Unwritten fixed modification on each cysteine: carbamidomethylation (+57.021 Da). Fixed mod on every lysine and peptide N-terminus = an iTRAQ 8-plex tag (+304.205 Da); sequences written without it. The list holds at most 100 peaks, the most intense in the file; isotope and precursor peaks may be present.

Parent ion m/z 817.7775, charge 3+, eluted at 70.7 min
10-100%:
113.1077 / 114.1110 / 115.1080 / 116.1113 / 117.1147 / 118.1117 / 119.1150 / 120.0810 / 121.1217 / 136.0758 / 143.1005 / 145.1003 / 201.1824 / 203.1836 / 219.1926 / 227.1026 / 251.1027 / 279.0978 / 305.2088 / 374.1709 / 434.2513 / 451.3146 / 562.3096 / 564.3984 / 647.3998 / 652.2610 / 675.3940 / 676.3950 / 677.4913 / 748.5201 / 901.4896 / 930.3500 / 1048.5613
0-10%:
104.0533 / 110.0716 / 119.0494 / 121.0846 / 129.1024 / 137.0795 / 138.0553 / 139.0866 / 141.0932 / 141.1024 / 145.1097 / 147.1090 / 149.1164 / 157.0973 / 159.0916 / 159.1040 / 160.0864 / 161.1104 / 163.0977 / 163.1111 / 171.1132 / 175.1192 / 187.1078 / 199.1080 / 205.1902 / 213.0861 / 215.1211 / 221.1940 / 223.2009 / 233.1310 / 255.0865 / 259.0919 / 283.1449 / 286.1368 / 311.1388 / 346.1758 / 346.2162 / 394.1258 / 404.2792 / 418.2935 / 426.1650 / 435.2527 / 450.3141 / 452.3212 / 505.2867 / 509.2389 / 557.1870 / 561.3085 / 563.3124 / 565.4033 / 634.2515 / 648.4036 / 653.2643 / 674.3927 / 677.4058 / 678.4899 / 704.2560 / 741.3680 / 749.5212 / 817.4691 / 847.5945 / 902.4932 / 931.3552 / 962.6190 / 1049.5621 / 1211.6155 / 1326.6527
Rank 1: EAGIPEFYDYDVALIK (prob. 0.99)
PTMs: only the fixed ones
Chemical formula: C101[13C]14H175N23[15N]2O33
Matched intensity: 73%
Neutral mass: 2450.311 Da
Residues the ladder does not order: P5-E6
Interpreted peaks:
- b4, 675.3940
- y1, 451.3146
- Imm-Y, 136.0758
- reporter, 115.1080
- b3, 562.3096
- y2, 564.3984
- reporter, 116.1113
- reporter, 113.1077
- reporter, 121.1217
- int. PE, 227.1026
- reporter, 114.1110
- b4 iso1, 676.3950
- reporter, 118.1117
- a4, 647.3998
- reporter, 119.1150
- b6, 901.4896
- reporter, 117.1147
- int. PEFYD, 652.2610
- int. YD, 279.0978
- b1, 434.2513
- y4, 748.5201
- y3, 677.4913
- int. PEF, 374.1709
- int. YD-CO, 251.1027
- b7, 1048.5613
- whole tag, 305.2088
- b2, 505.2867
- b3 iso1, 563.3124
- y1 iso1, 452.3212
- int. FYD, 426.1650
- int. PEFYD iso1, 653.2643
- int. DYD, 394.1258
- int. PE-CO, 199.1080
- y2 iso1, 565.4033
- b6 iso1, 902.4932
- int. FY-CO, 283.1449
- int. YDYD, 557.1870
- a4 iso1, 648.4036
- b7 iso1, 1049.5621
- y4 iso1, 749.5212
- y3 iso1, 678.4899
- b9, 1326.6527
- Imm-Y iso1, 137.0795
- int. FY, 311.1388
- y6, 962.6190
- y5, 847.5945
- int. GI, 171.1132
- int. DVA, 286.1368
- b1 iso1, 435.2527
- b8, 1211.6155

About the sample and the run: Sample: Homo sapiens. The sample: material: uterosacral ligament connective tissue. Proteins were subjected to digestion with trypsin. Measurements were performed with Q Exactive as the instrument.